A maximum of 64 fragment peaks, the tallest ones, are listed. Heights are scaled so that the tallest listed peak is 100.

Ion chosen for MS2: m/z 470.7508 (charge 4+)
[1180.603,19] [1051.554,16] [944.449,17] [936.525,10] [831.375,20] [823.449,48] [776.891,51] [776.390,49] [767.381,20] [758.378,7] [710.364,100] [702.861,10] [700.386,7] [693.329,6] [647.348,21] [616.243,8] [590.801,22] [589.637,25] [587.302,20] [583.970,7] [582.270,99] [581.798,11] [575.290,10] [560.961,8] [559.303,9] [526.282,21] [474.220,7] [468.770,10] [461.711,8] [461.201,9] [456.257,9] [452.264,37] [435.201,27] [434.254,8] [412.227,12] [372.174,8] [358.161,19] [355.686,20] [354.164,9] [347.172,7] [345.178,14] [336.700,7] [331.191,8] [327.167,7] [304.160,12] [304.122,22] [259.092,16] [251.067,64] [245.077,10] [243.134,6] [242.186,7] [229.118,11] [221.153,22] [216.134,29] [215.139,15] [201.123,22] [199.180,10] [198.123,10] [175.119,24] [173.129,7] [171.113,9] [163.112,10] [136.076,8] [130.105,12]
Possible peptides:
1. ISKEEIEDIIKFMER (prob. 99%)
Mods: none | Molecular formula: C83H138N20O27S | Monoisotopic mass: 1878.9761 Da | Mass error: -1.1 ppm | Explained intensity: 74% | Backbone bonds with an ion: 13 of 14 | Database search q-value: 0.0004 | Measured neutral mass: 1878.974 Da | Order not shown by the fragments: none
Identified fragments:
| m/z | ion |
|---|---|
| 173.13 | a2+ |
| 175.12 | y1+ |
| 198.12 | internal SK-H2O |
| 201.12 | b2+ |
| 215.14 | internal EI-CO |
| 216.13 | internal SK |
| 229.12 | internal DI |
| 242.19 | internal IK |
| 243.13 | internal EI |
| 245.08 | internal ED |
| 259.09 | internal EE |
| 304.16 | y2+ |
| 327.17 | internal SKE-H2O |
| 345.18 | internal SKE |
| 347.17 | y5-NH3++ |
| 354.16 | internal EEI-H2O |
| 355.69 | y5++ |
| 358.16 | internal IED |
| 372.17 | internal EEI |
| 412.23 | y6++ |
| 435.20 | y3+ |
| 468.77 | y7++ |
| 474.22 | internal SKEE |
| 526.28 | y8++ |
| 581.80 | y9-H2O++ |
| 582.27 | y4+ |
| 587.30 | b5+ |
| 589.64 | y14+++ |
| 590.80 | y9++ |
| 647.35 | y10++ |
| 693.33 | y5-NH3+ |
| 700.39 | b6+ |
| 702.86 | y11-H2O++ |
| 710.36 | y5+ |
| 767.38 | y12-H2O++ |
| 776.39 | y12++ |
| 776.89 | y12++ iso1 |
| 823.45 | y6+ |
| 936.53 | y7+ |
| 944.45 | b8+ |
| 1051.55 | y8+ |
| 1180.60 | y9+ |

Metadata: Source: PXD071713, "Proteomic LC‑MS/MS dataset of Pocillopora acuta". Derived from Pocillopora acuta. Sample details: material: whole larvae (pool of 10); time: planula larva. Cleaved with trypsin. Instrument: Q Exactive HF; fragmentation: HCD.